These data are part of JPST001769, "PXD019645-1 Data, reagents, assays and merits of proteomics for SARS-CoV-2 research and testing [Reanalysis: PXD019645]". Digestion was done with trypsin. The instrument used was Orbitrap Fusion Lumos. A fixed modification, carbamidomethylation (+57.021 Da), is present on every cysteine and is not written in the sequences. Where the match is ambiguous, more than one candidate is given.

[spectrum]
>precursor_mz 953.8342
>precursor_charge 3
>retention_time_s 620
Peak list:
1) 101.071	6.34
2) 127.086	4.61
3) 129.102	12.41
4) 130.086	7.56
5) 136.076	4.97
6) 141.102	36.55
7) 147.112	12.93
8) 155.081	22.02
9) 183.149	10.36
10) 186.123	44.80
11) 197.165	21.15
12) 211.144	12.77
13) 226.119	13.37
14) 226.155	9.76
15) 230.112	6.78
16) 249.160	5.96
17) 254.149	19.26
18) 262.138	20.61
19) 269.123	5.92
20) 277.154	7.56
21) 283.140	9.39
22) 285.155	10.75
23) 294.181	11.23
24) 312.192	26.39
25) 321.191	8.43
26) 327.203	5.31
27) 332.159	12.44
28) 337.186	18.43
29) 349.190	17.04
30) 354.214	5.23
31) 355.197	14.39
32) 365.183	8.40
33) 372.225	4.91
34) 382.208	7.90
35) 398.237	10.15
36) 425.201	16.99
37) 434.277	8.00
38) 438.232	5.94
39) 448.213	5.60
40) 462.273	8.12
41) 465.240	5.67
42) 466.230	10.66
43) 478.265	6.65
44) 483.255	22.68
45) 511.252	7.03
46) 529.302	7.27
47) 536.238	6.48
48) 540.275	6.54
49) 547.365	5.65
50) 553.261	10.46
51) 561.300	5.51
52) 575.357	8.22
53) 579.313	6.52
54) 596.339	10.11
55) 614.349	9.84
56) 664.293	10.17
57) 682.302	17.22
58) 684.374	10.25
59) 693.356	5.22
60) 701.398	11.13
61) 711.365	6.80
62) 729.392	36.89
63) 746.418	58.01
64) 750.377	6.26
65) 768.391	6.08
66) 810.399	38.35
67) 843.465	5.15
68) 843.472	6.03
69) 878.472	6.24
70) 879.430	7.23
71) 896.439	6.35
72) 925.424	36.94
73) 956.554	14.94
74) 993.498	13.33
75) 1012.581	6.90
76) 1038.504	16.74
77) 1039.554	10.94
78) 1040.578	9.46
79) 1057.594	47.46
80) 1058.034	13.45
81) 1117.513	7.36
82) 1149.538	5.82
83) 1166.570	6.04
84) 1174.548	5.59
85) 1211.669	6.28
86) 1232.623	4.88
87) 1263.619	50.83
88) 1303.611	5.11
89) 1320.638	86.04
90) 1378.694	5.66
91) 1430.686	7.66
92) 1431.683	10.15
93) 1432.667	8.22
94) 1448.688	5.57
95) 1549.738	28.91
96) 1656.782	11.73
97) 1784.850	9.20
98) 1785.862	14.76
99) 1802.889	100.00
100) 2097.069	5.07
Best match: not identified